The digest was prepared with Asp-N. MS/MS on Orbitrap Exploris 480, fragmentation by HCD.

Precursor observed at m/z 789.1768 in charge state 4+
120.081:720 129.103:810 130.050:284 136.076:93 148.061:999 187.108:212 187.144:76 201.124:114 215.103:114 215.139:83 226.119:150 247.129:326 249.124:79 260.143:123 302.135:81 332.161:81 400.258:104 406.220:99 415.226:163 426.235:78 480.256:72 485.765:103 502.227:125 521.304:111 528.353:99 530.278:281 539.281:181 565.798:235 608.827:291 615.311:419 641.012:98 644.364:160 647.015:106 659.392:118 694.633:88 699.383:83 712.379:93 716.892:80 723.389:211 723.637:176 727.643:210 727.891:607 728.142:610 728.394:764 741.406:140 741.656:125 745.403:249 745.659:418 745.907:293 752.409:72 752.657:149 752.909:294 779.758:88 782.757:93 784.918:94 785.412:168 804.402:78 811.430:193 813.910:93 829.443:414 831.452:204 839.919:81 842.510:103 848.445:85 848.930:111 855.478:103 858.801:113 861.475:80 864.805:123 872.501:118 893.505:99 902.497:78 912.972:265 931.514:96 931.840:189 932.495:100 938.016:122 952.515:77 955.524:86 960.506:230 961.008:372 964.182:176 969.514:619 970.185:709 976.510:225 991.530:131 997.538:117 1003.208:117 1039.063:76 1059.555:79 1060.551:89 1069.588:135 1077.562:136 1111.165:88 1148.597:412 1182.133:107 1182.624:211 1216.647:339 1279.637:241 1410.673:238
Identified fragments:
* 120.081 = imm F
* 130.050 = y1-H2O
* 148.061 = y1
* 187.108 = internal DV-CO
* 187.144 = internal IT-CO
* 201.124 = internal TV
* 215.103 = internal DV
* 215.139 = internal IT
* 226.119 = internal PQ
* 247.129 = y2
* 249.124 = internal TF
* 260.143 = internal MK
* 302.135 = internal SDV
* 400.258 = internal SAKL
* 406.220 = b7-H2O^2
* 415.226 = b7^2
* 426.235 = internal PQTV
* 502.227 = b4
* 530.278 = b9-H2O^2
* 539.281 = b9^2
* 565.798 = b10-H2O^2
* 608.827 = y11^2
* 615.311 = b5
* 728.394 = b6
* 784.918 = parent-NH3^4
* 804.402 = b14-H2O^2
* 811.430 = b7-H2O
* 829.443 = b7
* 839.919 = b15-H2O^2
* 848.930 = b15^2
* 864.805 = b23^3
* 872.501 = y16^2
* 902.497 = b24^3
* 912.972 = b16^2
* 931.514 = b25^3
* 938.016 = y17^2
* 960.506 = b17-H2O^2
* 961.008 = b17-NH3^2
* 969.514 = b17^2
* 976.510 = b8
* 991.530 = y9
* 1039.063 = y19^2
* 1059.555 = b9-H2O
* 1060.551 = b9-H2O isotope
* 1077.562 = b9
* 1148.597 = b10
* 1182.133 = b21^2
* 1216.647 = y11
* 1279.637 = b11
* 1410.673 = b12
Top hit: DRTEIITFTAMMKSAKLPQTVKTLSDVE
Conf.: 0.90
Modified residues: none
Chemical formula: C137H233N35O45S2
Calculated monoisotopic mass: 3152.6461 Da
Mass error: +10.1 ppm
Intensity explained: 55%
Measured neutral mass: 3152.678 Da
Residues whose order the peaks leave open: D1-E4, K13-A15, P18-Q19, T20-V21, K22-T23